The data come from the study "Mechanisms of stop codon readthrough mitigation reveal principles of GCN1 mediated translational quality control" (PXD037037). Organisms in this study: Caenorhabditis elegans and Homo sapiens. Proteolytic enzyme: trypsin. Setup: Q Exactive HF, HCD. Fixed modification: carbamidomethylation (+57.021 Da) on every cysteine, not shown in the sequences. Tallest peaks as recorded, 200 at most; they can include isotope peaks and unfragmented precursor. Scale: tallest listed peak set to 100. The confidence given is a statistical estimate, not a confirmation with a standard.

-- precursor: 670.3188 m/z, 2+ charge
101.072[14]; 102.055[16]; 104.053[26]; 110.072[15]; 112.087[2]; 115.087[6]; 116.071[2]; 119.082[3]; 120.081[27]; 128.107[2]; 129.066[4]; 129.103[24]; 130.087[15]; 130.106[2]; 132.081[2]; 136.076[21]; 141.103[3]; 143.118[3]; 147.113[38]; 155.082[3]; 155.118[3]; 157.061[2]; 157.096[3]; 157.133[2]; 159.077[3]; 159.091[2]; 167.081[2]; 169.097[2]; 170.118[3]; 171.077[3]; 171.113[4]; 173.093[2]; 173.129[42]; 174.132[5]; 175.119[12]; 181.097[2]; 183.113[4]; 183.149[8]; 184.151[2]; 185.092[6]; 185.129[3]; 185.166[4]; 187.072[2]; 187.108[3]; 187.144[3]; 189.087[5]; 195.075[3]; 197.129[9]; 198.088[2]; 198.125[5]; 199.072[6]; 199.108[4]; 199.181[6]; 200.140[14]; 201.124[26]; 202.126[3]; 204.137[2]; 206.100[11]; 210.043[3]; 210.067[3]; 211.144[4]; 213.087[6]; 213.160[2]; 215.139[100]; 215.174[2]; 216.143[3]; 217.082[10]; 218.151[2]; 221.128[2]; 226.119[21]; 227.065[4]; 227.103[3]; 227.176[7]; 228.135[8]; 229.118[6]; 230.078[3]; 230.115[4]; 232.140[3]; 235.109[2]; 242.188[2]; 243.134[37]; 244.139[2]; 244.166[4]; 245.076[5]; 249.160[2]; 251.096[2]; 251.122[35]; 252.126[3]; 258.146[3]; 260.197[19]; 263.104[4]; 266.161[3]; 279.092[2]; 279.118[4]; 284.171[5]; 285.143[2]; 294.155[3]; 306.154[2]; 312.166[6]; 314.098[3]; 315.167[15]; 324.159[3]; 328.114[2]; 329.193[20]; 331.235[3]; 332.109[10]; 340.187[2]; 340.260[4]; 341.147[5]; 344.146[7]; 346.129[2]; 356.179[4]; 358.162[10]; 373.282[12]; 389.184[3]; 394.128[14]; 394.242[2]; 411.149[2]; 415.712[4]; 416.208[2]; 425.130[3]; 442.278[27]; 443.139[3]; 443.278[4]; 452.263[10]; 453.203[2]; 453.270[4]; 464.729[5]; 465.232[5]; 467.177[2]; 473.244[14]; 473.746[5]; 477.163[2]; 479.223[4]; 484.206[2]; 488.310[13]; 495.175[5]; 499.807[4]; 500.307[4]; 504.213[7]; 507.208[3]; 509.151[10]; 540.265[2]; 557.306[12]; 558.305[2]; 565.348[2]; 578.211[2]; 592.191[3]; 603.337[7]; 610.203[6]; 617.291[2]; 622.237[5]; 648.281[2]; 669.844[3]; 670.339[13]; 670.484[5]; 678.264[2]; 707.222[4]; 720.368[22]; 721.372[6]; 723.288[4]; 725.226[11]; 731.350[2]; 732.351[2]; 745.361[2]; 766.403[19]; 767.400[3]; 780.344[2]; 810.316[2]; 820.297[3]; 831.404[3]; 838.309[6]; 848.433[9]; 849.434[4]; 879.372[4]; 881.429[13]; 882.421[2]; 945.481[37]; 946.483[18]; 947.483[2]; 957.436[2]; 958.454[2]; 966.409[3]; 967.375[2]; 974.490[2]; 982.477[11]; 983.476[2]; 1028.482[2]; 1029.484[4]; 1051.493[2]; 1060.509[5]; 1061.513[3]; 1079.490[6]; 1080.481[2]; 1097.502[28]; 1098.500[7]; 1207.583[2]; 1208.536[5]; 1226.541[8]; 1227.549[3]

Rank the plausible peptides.
LEDTDYDDLLK, probability 99%

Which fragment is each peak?
215.14 [a2]; 147.11 [y1]; 243.13 [b2]; 1097.50 [y9]; 129.10 [y1-H2O]; 136.08 [Y immonium]; 260.20 [y2]; 766.40 [y6]; 102.06 [E immonium]; 130.09 [y1-NH3]; 394.13 [int. DYD]; 881.43 [y7]; 488.31 [y4]; 373.28 [y3]; 982.48 [y8]; 332.11 [int. DTD]; 509.15 [int. DYDD]; 358.16 [b3]; 1226.54 [y10]; 603.34 [y5]; 344.15 [int. DDL]; 1098.50 [y9 13C]; 1079.49 [y9-H2O]; 1208.54 [y10-H2O]; 495.18 [int. DTDY]; 507.21 [int. YDDL]; 314.10 [int. DTD-H2O]; 216.14 [a2 13C]; 1227.55 [y10 13C]; 767.40 [y6 13C]; 242.19 [y2-H2O]; 983.48 [y8 13C]; 244.14 [b2 13C]; 130.11 [y1-H2O 13C]

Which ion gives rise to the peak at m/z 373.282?
The peak at m/z 373.282 is the ion y3, which here means the last 3 residues (LLK), charge 1+.

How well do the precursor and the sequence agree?
Computed m/z 670.3168, giving +3.0 ppm error.

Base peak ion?
Ion: a2. m/z: 215.139. Corresponds to the first 2 residues (LE), charge 1+, minus CO.